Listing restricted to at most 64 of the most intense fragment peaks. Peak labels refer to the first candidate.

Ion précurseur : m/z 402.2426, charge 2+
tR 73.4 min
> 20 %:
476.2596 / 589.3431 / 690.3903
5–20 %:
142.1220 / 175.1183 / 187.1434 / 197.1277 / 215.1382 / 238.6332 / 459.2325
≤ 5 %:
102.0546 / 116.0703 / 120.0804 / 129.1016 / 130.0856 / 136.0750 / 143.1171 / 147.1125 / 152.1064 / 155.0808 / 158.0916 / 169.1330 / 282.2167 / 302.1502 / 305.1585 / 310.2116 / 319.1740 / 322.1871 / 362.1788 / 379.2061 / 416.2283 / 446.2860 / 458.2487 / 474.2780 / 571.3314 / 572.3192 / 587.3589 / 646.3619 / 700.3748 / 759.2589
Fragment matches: 175.1183 [y1], 322.1871 [y2], 379.2061 [y3], 476.2596 [y4], 238.6332 [y4 2+], 589.3431 [y5], 690.3903 [y6], 215.1382 [b2], 158.0916 [y1-NH3], 305.1585 [y2-NH3], 362.1788 [y3-NH3], 458.2487 [y4-H2O], 459.2325 [y4-NH3], 572.3192 [y5-NH3], 197.1277 [b2-H2O], 310.2116 [b3-H2O], 187.1434 [a2], 155.0808 [internal PG], 302.1502 [internal PGF], 120.0804 [immonium F]
Candidates, best first:
1. ITIPGFR (0.99)
Mods: none
Chemical formula: C38H62N10O9
Calculated mass: 802.4701 Da
Error: +0.7 ppm
From protein: Trigger factor (tig, A0ABX6J5N0)
Position in protein: 39-45
Organism: Blautia producta
Precursor neutral mass: 802.471 Da
Stretches of unproven order: none

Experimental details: Organism: Blautia producta ATCC 27340 = DSM 2950. Cells were lysed by freeze-thaw in guanidine buffer. Large proteins were depleted by ACN precipitation with NaCl/TFA (acidic) or TEAB (basic). Samples were trypsin-digested for bottom-up C18 nanoLC-MS/MS (Q Exactive Plus, DDA HCD) or run intact by top-down C4 LC-FAIMS-MS/MS (Orbitrap Fusion Lumos). Sample details: strain: DSM 2950; genome: CP039126; material: cells; time: exponential phase; medium: YCFA; extract: low-molecular-weight fraction, basic depletion (ACN/TEAB). Protease for the digest: trypsin. MS2 fragmentation method: HCD.